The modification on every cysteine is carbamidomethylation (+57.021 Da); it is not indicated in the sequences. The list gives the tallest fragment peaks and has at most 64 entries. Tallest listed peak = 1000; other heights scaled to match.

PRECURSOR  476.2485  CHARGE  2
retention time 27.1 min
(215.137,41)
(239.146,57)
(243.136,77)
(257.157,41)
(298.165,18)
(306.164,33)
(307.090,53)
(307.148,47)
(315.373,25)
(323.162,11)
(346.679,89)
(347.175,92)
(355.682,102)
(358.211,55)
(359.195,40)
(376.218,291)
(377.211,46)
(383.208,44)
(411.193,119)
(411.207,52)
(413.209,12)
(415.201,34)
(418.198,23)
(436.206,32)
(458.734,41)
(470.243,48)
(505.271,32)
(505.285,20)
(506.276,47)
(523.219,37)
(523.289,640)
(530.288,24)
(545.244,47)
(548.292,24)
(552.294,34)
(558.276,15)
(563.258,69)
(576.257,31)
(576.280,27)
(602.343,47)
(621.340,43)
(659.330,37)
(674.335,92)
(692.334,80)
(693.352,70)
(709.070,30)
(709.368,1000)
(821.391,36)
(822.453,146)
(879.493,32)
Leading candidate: ELWFTQK
Match probability: 99%
Modified residues: none
Calculated mass: 950.4862 Da
Precursor mass error: -3.9 ppm
Backbone bonds with an ion: 4 of 6
Labelled peaks:
(215.137,41) a2
(239.146,57) ?
(243.136,77) b2
(257.157,41) ?
(298.165,18) ?
(306.164,33) ?
(307.090,53) ?
(307.148,47) ?
(315.373,25) ?
(323.162,11) ?
(346.679,89) y5-NH3^2+
(347.175,92) ?
(355.682,102) ?
(358.211,55) y3-H2O
(359.195,40) y3-NH3
(376.218,291) y3
(377.211,46) ?
(383.208,44) ?
(411.193,119) ?
(411.207,52) b3-H2O
(413.209,12) ?
(415.201,34) ?
(418.198,23) ?
(436.206,32) ?
(458.734,41) ?
(470.243,48) ?
(505.271,32) y4-H2O
(505.285,20) ?
(506.276,47) ?
(523.219,37) ?
(523.289,640) y4
(530.288,24) ?
(545.244,47) ?
(548.292,24) a4
(552.294,34) ?
(558.276,15) b4-H2O
(563.258,69) ?
(576.257,31) ?
(576.280,27) b4
(602.343,47) ?
(621.340,43) ?
(659.330,37) b5-H2O
(674.335,92) ?
(692.334,80) y5-NH3
(693.352,70) ?
(709.070,30) ?
(709.368,1000) y5
(821.391,36) ?
(822.453,146) y6
(879.493,32) ?

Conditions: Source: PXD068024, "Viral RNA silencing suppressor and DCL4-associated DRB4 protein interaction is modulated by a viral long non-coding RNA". Species: Nicotiana benthamiana. Conditions of this sample: material: leaf; treatment: TurboID-EYFP-p14 (bait); extract: streptavidin enrichment of biotinylated proteins; dose: 200 µM biotin; time: 40 h post-infiltration plus 6 h biotin; method: timsTOF Pro 2, DDA. Proteolytic enzyme: trypsin.